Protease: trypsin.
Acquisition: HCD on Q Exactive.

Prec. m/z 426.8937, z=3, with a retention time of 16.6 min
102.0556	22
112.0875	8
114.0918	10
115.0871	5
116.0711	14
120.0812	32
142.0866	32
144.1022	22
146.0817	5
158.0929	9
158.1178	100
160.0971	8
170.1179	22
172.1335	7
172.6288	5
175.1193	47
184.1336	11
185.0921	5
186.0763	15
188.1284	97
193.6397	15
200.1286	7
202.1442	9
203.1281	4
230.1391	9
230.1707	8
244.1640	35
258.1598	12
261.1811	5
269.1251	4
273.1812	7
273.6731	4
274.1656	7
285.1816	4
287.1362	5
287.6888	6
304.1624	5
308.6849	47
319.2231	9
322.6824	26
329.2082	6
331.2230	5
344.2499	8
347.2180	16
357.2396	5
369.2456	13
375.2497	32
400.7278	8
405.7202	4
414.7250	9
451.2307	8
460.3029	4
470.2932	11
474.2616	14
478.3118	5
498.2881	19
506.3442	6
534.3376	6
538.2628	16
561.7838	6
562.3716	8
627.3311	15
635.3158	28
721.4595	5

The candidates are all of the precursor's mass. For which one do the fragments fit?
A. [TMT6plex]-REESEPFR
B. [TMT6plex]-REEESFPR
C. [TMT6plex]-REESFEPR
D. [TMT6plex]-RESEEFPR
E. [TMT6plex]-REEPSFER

Answer: E, [TMT6plex]-REEPSFER.

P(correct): 0.99
Ion assignments: 102.0556 is E immonium | 112.0875 is R-NH3 immonium | 120.0812 is F immonium | 158.0929 is y(1)-NH3 | 175.1193 is y(1) | 193.6397 is b(1)++ | 230.1707 is whole tag | 258.1598 is b(2)++ | 287.1362 is y(2)-NH3 | 304.1624 is y(2) | 322.6824 is b(3)++ | 405.7202 is b(5)-H2O++ | 414.7250 is b(5)++ | 451.2307 is y(3) | 498.2881 is b(2)-NH3 | 538.2628 is y(4) | 627.3311 is b(3)-NH3 | 635.3158 is y(5)